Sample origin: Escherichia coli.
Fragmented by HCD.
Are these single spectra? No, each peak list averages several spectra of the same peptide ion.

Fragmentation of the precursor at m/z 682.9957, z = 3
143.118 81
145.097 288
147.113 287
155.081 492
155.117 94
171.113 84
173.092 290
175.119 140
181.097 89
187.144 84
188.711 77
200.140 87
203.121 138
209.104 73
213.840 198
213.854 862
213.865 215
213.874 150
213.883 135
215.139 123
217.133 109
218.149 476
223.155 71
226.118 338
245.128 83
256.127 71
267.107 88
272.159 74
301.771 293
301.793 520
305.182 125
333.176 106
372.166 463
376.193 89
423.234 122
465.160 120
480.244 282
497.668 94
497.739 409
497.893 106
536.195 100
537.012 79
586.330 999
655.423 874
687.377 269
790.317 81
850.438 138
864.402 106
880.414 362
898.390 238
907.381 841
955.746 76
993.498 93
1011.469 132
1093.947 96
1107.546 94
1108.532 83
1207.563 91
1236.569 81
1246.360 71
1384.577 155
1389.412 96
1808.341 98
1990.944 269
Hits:
1) ATATTLDHEQEYTPINSR - very likely, 90%
Modifications: none
Molecular formula: C86H135N25O33
Explained intensity: 24%
Cleavages seen: 7 of 17
Protein match: Inner membrane metabolite transport protein YhjE (yhjE, P37643)
Protein positions: 3-20
Taxon: Escherichia coli
Order taken from the database: A1-T2, A3-E9, Q10-E11, P14-I15, N16-S17
Fragment assignments:
y1 +R 175.119
y3 +NS 376.193
y5 +PI 586.330
y6 +T 687.377
y7 +Y 850.438
y9 +QE 1107.546
b2 +AT 173.092
b2-H2O 155.081
b3-H2O 226.118
a2 145.097
y9 M+1 1108.532